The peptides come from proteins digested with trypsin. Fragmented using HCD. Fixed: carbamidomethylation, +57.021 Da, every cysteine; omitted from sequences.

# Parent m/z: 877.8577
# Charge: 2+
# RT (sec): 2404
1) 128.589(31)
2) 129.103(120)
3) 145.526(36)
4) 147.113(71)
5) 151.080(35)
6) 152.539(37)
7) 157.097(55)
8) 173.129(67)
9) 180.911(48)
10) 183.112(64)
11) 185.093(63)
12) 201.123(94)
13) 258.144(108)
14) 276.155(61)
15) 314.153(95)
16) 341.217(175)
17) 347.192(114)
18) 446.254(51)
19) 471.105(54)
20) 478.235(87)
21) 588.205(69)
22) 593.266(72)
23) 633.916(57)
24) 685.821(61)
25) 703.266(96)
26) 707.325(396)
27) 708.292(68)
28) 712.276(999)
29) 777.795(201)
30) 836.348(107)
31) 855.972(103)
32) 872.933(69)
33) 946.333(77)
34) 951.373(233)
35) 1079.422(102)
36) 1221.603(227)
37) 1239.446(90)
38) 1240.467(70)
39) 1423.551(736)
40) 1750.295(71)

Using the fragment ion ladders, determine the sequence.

Given a precursor m/z of 877.8577 and a charge of 2+, the neutral mass equals 1753.701 Da.

y ladder from the C-terminus, baseline water + proton = 19.018:
y1 147.113: +128.095 = K
y2 276.155: +129.042 = E
y3 347.192: +71.037 = A
y4 478.235: +131.043 = M
y5 593.266: +115.031 = D
y6 708.292: +115.026 = D
y7 836.348: +128.056 = Q
y8 951.373: +115.025 = D
y9 1079.422: +128.049 = Q
y10 1239.446: +160.024 = C(+57.02)
y12 1423.551: +184.105 = perhaps A + L/I (order unknown)
Gap from the last y ion to MH+: 331.16 = unidentified residues

These singly charged ions give only part of the sequence: <331.16><184.105>CQDQDDMAEK.

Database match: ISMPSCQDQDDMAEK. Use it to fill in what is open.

331.16: ISM, 331.157 by calculation
184.105: PS, 184.085 by calculation
Its calculated mass is 1753.696 Da, and the precursor gives 1753.701.

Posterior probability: 99%
Marked peaks: y1-H2O = 129.103, y1 = 147.113, internal PS-CO = 157.097, a2 = 173.129, b2-H2O = 183.112, internal PS = 185.093, b2 = 201.123, y2-H2O = 258.144, y2 = 276.155, b3-H2O = 314.153, y3 = 347.192, y4 = 478.235, internal PSCQD = 588.205, y5 = 593.266, y12-H2O++ = 703.266, y6 = 708.292, y12++ = 712.276, y13++ = 777.795, y7 = 836.348, y8 = 951.373, y9 = 1079.422, y10 = 1239.446, y12 = 1423.551